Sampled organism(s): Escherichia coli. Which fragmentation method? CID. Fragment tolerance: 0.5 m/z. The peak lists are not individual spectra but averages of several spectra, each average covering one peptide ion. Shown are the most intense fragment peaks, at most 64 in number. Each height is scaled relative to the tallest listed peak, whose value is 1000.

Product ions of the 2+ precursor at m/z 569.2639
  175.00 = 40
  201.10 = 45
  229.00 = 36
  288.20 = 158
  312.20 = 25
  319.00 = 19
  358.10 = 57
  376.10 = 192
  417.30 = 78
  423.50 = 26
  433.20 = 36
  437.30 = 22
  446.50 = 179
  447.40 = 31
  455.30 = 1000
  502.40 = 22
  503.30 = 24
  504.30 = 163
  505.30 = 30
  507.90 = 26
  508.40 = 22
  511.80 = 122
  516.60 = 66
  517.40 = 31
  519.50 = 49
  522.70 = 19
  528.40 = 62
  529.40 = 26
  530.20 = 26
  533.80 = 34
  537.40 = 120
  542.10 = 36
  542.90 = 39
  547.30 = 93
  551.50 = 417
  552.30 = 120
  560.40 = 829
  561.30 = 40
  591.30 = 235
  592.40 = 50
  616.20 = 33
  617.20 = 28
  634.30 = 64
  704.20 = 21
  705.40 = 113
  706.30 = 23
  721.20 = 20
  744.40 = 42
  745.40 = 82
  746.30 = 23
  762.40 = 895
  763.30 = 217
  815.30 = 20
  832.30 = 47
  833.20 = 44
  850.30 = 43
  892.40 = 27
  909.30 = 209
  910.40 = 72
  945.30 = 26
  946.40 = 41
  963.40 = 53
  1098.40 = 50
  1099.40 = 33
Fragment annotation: y1 175.00, y2 288.20, y3 417.30, y4 504.30, y5 591.30, y6 705.40, y7 762.40, y8 909.30, y8++ 455.30, y9++ 511.80, b2 229.00, b3 376.10, b4 433.20, b5 547.30, b6 634.30, b7 721.20, b8 850.30, b9 963.40, y7-H2O 744.40, y7-NH3 745.40, y8-NH3 892.40, y8-H2O++ 446.50, b3-H2O 358.10, b5-NH3 530.20, b6-H2O 616.20, b7-NH3 704.20, b8-H2O 832.30, b9-NH3 946.40, a2 201.10, prec-H2O++ 560.40, y4 isotope 505.30, y5 isotope 592.40, y6 isotope 706.30, y7-NH3 isotope 746.30, y7 isotope 763.30, y8 isotope 910.40
Plausible peptides: {"DLM(ox)GNSSELR": "almost certain"}
Modified residues: oxidation on M3; Chemical formula: C44H76N14O19S; Calculated monoisotopic mass: 1136.5132 Da; Intensity explained: 78%; Source protein: Protein YhgF (yhgF, P46837); Position in protein: 589-598; Taxon: Escherichia coli; Stretches of unproven order: none